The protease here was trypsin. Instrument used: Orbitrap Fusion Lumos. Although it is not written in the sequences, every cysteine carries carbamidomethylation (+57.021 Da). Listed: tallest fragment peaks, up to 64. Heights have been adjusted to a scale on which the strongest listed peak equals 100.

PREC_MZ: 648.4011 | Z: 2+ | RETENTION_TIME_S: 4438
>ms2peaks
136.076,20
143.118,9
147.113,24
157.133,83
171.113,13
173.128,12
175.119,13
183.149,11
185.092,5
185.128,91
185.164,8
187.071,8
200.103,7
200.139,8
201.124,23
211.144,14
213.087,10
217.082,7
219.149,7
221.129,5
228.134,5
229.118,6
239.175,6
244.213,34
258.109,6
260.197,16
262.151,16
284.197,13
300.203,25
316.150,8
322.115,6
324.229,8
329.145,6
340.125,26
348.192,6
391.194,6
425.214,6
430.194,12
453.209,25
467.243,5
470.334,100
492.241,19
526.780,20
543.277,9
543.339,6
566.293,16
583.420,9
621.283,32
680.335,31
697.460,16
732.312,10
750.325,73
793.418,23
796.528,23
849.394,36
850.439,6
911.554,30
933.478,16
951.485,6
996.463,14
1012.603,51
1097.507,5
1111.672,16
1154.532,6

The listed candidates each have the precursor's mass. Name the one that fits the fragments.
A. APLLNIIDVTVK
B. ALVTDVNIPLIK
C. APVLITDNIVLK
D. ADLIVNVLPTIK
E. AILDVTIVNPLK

Which one? B, ALVTDVNIPLIK. A count of matched b and y ions gives 1 for A, 11 for B, 2 for C, 3 for D and 4 for E.

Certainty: 99%
Annotated peaks:
147.113: y1
157.133: a2
185.128: b2
260.197: y2
284.197: b3
316.150: internal VTD
324.229: internal IPL
329.145: internal DVN
430.194: internal TDVN
470.334: y4
583.420: y5
697.460: y6
796.528: y7
911.554: y8
1012.603: y9
1111.672: y10